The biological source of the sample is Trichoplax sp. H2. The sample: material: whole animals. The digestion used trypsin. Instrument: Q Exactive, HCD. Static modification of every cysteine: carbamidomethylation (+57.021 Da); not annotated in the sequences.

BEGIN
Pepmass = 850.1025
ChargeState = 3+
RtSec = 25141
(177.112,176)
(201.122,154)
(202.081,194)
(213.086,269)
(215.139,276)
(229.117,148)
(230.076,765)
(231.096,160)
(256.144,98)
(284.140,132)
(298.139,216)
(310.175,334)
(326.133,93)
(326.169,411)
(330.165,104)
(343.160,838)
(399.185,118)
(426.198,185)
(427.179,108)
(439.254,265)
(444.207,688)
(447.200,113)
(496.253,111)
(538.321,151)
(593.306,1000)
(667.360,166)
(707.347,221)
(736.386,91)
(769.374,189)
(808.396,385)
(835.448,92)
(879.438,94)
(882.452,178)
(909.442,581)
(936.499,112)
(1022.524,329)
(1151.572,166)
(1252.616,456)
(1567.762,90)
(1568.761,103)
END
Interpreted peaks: y2+ +YK 310.175, y3+ +W 496.253, y4+ +P 593.306, y5+ +N 707.347, y6+ +T 808.396, y7+ +T 909.442, y8+ +I 1022.524, y9+ +E 1151.572, y10+ +T 1252.616, y13+ +ESV 1567.762, b2+ +ND 230.076, b3+ +L 343.160, b4+ +T 444.207, b7+ +PDI 769.374, b8+ +I 882.452, b3-NH3+ 326.133, b4-H2O+ 426.198, b4-NH3+ 427.179, a2+ 202.081, int VT 201.122, int PD 213.086, int LT 215.139, int DL 229.117, int TE 231.096, int PW-CO 256.144, int PW 284.140, int PDI 326.169, int DLT 330.165, int PDII 439.254, int PWY 447.200, int PDIIV 538.321, int PDIIVE 667.360, y13+ 13C 1568.761
Best match: NDLTPDIIVESVTEITTNPWYK
Estimated confidence: 99%
Calculated mass: 2547.2744 Da | Explained intensity: 91% | Backbone bonds with an ion: 15 of 21 | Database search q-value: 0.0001 | Protein match: UDP-glucuronosyltransferase (TRIADDRAFT_13360, B3RST3) | Observed mass: 2547.286 Da | Residues the ladder does not order: N1-D2, P5-I7, E10-V12, Y21-K22